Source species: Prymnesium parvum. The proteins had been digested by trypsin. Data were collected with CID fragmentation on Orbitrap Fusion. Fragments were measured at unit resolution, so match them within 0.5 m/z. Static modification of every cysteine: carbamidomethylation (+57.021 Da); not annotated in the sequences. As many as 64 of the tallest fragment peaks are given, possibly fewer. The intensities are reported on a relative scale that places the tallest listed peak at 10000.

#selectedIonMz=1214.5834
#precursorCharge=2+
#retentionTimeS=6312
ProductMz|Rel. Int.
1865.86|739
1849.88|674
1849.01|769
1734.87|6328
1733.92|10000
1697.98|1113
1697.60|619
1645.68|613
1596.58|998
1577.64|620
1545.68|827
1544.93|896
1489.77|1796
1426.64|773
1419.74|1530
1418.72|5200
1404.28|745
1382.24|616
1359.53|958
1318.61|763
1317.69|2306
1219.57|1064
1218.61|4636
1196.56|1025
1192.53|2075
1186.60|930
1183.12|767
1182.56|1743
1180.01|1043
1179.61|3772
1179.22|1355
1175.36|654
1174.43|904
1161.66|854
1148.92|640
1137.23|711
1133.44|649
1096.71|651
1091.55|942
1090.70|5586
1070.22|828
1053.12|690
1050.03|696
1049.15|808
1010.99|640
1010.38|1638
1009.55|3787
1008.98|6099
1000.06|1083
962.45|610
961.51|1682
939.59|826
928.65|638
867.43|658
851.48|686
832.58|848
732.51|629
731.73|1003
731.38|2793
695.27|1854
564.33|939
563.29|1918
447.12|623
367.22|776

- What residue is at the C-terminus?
  Lysine, symbol K.

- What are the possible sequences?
  FTYPADPFATVGAEETPAPVGYK
Conf.: confident
Not ruled out: n/a

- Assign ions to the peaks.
  1733.92 y17
1734.87 y17 M+1
1008.98 y20++
1090.70 y10 or y21++
1418.72 y14
1218.61 y12
731.38 y7
1317.69 y13
1192.53 b11-H2O
563.29 y5
695.27 b6
1489.77 y15
1182.56 a11
961.51 y9
1419.74 y14 M+1
1000.06 y20-H2O++
1219.57 y12 M+1
564.33 y5 M+1
1161.66 y11
832.58 y8
939.59 b8
367.22 y3
1849.01 y18
1318.61 y13 M+1
1865.86 b18
1849.88 y18 M+1
867.43 y17++
962.45 y9 M+1

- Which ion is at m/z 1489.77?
  m/z 1489.77: y15, the last 15 residues (ATVGAEETPAPVGYK), charge 1+.

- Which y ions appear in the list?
  y3, y5, y7, y8, y9, y11, y12, y13, y14, y15, y17, y18 and y20.

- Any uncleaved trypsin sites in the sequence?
  The peptide contains none.